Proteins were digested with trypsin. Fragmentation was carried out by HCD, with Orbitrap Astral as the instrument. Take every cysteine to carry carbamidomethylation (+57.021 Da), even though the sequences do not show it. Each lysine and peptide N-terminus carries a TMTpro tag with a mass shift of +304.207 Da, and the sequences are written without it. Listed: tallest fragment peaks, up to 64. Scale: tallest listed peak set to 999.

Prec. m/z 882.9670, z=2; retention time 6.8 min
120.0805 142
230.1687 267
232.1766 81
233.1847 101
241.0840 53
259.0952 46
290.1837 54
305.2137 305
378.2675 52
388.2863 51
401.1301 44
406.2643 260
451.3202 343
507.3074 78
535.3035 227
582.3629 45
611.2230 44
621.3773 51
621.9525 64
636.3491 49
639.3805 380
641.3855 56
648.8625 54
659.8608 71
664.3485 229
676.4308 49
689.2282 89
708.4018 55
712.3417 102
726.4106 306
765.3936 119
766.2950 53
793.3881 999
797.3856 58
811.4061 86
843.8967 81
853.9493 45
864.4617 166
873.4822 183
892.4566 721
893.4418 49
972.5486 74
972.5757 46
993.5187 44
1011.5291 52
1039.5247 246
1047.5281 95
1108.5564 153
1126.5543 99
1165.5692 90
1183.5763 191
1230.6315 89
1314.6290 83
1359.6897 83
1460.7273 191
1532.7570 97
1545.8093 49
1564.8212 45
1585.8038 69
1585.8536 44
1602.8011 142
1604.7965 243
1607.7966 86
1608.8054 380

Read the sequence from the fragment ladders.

From precursor m/z 882.9670 and charge 2+, the neutral mass comes to 1763.919 Da.

y series, C-terminal residue first, counted from water plus a proton (19.018):
y1 451.3202: +432.3024 = K(+304.21)
y2 582.3629: +131.0427 = M
y3 639.3805: +57.0176 = G
y4 726.4106: +87.0301 = S
y5 873.4822: +147.0716 = F
y6 972.5486: +99.0664 = V
y8 1230.6315: +258.0829 = tentatively E + E
y9 1359.6897: +129.0582 = E
Last y ion to whole peptide (MH+): 405.24 = T with the terminal +304.21

b ions in order from the N-terminus, measured from a proton (1.007):
b1 406.2643: +405.2570 = T with the terminal +304.21
b2 535.3035: +129.0392 = E
b3 664.3485: +129.0450 = E
b4 793.3881: +129.0396 = E
b5 892.4566: +99.0685 = V
b6 1039.5247: +147.0681 = F
b7 1126.5543: +87.0296 = S
b8 1183.5763: +57.0220 = G
b9 1314.6290: +131.0527 = M
Gap between the last b ion and the whole peptide (MH+, less water): 432.29 = K(+304.21)

The peptide assignment is TEEEVFSGMK, for which the calculated mass is 1763.926 Da.

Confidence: very strong, 99%
Fragment assignments:
mz,ion
793.3881,b4
892.4566,b5
639.3805,y3
451.3202,y1
726.4106,y4
305.2137,tag ion
406.2643,b1
1039.5247,b6
664.3485,b3
535.3035,b2
1183.5763,b8
873.4822,y5
864.4617,a5
1108.5564,b7-H2O
120.0805,Imm-F
765.3936,a4
1126.5543,b7
1165.5692,b8-H2O
1230.6315,y8
1359.6897,y9
1314.6290,b9
507.3074,a2
972.5486,y6
708.4018,y4-H2O
1011.5291,a6
378.2675,a1
636.3491,a3
582.3629,y2